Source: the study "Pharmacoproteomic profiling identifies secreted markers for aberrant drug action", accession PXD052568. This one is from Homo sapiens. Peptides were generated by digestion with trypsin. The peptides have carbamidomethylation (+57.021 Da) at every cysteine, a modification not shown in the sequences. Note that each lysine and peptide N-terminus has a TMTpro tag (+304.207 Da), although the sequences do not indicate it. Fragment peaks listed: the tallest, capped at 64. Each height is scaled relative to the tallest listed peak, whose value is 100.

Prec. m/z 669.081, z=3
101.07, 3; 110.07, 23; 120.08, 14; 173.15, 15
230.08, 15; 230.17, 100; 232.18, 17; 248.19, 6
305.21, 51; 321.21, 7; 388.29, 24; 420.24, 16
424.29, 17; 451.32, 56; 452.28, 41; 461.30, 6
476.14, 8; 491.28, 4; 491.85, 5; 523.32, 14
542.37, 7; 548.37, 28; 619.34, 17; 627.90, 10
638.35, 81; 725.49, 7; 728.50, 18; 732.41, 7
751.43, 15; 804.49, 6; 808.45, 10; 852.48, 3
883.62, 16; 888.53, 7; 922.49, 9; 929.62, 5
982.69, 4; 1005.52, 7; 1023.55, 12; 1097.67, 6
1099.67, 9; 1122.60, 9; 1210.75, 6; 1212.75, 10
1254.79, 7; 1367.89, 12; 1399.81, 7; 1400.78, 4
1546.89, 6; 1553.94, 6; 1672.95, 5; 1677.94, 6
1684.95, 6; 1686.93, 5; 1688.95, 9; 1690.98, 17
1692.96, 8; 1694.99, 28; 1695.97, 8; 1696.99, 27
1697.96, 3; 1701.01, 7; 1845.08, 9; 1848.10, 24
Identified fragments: 451.32 = y1 | 883.62 = y2 | 982.69 = y3 | 491.85 = y3²⁺ | 542.37 = y4²⁺ | 1254.79 = y6 | 627.90 = y6²⁺ | 1367.89 = y7 | 1553.94 = y9 | 452.28 = b1 | 523.32 = b2 | 638.35 = b3 | 751.43 = b4 | 808.45 = b5 | 922.49 = b6 | 1023.55 = b7 | 1122.60 = b8 | 1005.52 = b7-H2O | 424.29 = a1 | 120.08 = Imm-F | 305.21 = intact tag
Best match: FADIGNTVKK
Match confidence: high
Runners-up: none close
PTMs: only the fixed ones; Molecular formula: C73[13C]21H156N16[15N]6O24; Bond coverage: 9 of 9; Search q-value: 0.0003; Precursor neutral mass: 2004.221 Da; Order taken from the database: none